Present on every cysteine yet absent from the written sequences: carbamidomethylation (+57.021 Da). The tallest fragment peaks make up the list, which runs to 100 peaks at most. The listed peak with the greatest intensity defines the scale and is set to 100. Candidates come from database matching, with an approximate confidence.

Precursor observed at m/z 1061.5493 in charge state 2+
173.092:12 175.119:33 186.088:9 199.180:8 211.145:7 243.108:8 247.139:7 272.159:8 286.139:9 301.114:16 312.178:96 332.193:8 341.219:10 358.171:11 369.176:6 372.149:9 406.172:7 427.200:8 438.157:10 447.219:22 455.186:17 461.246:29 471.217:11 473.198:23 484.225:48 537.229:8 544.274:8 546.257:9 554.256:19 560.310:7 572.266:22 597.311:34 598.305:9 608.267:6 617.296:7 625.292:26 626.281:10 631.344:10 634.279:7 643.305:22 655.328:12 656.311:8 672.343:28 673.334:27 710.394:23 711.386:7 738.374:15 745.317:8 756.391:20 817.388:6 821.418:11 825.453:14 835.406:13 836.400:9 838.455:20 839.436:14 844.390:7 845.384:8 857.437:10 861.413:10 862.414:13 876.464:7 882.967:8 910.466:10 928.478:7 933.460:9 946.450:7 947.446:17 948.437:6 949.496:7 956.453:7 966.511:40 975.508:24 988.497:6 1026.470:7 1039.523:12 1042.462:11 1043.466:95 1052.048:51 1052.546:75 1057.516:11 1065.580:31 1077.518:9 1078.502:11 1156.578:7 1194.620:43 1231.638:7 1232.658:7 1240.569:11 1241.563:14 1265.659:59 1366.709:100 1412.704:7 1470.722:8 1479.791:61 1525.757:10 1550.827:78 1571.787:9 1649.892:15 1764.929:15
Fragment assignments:
  175.119 y1 +R
  312.178 y2 +H
  427.200 y3 +D
  484.225 y4 +G
  597.311 y5 +L
  710.394 y6 +L
  838.455 y7 +Q
  966.511 y8 +Q
  1065.580 y9 +V
  1194.620 y10 +E
  1265.659 y11 +A
  1366.709 y12 +T
  1479.791 y13 +L
  1550.827 y14 +A
  1649.892 y15 +V
  825.453 y15 2+
  1764.929 y16 +D
  882.967 y16 2+
  975.508 y18 2+ +GQ
  173.092 b2 +TA
  358.171 b4 +GQ
  473.198 b5 +D
  572.266 b6 +V
  643.305 b7 +A
  756.391 b8 +L
  857.437 b9 +T
  928.478 b10 +A
  1057.516 b11 +E
  1156.578 b12 +V
  1412.704 b14 +QQ
  821.418 y7-NH3
  949.496 y8-NH3
  455.186 b5-H2O
  554.256 b6-H2O
  625.292 b7-H2O
  626.281 b7-NH3
  738.374 b8-H2O
  839.436 b9-H2O
  910.466 b10-H2O
  544.274 a6
  1052.546 precursor-H2O 2+
  186.088 internal-GQ
  286.139 internal-DVA
  301.114 internal-GQD
  372.149 internal-AGQD
Call: TAGQDVALTAEVQQLLGDHR (0.99)
Mods: none
Chemical formula: C89H148N28O32
Theoretical neutral mass: 2121.0814 Da
Precursor mass error: +1.2 ppm
Share of listed intensity explained: 63%
Precursor neutral mass: 2121.084 Da
Order not shown by the fragments: T1-A2, G3-Q4

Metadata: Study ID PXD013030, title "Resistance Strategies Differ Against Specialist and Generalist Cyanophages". Recorded for this sample: organism: Synechococcus; treatment: cyanophage infection. enzyme=trypsin. Precursors were fragmented using HCD; instrument: Q Exactive.